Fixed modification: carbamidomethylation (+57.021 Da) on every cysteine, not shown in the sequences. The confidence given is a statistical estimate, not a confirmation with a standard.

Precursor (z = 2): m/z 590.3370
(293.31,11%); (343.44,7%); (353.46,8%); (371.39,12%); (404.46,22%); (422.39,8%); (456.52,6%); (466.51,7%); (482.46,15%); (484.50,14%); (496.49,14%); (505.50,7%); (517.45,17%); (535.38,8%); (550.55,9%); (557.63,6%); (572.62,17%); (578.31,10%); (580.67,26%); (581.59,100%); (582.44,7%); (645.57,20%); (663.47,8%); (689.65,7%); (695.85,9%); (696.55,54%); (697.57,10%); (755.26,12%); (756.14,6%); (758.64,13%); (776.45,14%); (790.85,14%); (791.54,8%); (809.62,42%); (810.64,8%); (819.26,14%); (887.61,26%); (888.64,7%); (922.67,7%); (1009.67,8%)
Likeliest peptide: IGSLIDVNQSK[+6.0201], probability 0.99
Mods: a heavy SILAC label on K11
Formula: C44[13C]6H88N14O18
Calculated monoisotopic mass: 1178.6602 Da
Error: -0.7 ppm
Intensity explained: 34%
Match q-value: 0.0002
Neutral mass: 1178.659 Da
Identified fragments:
696.55  y(6)
809.62  y(7)
482.46  y(4)
484.50  b(5)
496.49  y(9)-H2O^2
371.39  b(4)
697.57  y(6) iso1
791.54  y(7)-H2O
810.64  y(7) iso1
353.46  b(4)-H2O
505.50  y(9)^2
466.51  b(5)-H2O
343.44  a(4)
456.52  a(5)

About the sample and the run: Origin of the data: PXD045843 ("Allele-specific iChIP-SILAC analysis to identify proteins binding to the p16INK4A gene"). Derived from Homo sapiens. Experimental condition: strain: HCT116; material: cells; treatment: anti-FLAG immunoprecipitation (iChIP of p16INK4A locus). Digestion of the proteins employed trypsin. Instrument = LTQ Orbitrap Velos; fragmentation = CID. MS2 resolution: low (0.5 m/z tolerance).